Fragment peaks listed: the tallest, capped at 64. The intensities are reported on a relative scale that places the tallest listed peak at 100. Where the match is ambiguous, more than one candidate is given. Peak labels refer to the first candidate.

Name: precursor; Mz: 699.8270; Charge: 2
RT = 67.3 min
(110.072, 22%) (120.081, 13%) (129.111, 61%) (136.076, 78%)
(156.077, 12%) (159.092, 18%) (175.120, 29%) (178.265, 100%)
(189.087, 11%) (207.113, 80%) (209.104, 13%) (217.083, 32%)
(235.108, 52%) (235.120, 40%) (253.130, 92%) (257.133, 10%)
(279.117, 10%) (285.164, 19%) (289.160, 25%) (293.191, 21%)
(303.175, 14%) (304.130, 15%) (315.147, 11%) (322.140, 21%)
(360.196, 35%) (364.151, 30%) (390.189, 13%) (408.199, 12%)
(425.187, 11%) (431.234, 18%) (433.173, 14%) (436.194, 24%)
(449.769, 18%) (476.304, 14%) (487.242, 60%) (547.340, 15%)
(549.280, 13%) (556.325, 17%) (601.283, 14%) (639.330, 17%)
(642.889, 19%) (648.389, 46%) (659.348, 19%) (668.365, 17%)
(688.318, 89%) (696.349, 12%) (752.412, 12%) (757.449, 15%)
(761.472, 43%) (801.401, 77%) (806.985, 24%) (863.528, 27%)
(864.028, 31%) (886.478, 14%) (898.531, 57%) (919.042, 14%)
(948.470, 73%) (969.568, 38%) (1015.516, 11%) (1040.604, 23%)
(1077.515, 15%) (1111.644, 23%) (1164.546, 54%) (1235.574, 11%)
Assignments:
156.077,y1
253.130,y2
390.189,y3
487.242,y4
601.283,y5
688.318,y6
801.401,y7
948.470,y8
1077.515,y9
1164.546,y10
1235.574,y11
235.108,b2
322.140,b3
235.120,y2-H2O
304.130,b3-H2O
433.173,b4-H2O
207.113,a2
189.087,internal SE-CO
217.083,internal SE
364.151,internal SEF
436.194,internal SNPH
110.072,imm. H
120.081,imm. F
136.076,imm. Y
Sequences that fit:
* YASEFLSNPHPH (near certain)
Modifications: none
Calculated mass: 1397.6364 Da
Error: +2.2 ppm
Matched intensity: 50%
Bond coverage: 11 of 11
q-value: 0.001
Protein: Hypothetical conserved protein (RHE_PD00325, Q8KKQ6)
Observed mass: 1397.639 Da
Peptide ends: one end was not made by the enzyme
Residues whose order the peaks leave open: none

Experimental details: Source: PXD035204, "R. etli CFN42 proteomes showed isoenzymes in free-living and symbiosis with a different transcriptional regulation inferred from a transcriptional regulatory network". The material is from Rhizobium etli CFN 42. The digestion used trypsin. Instrument and fragmentation method: LTQ, HCD.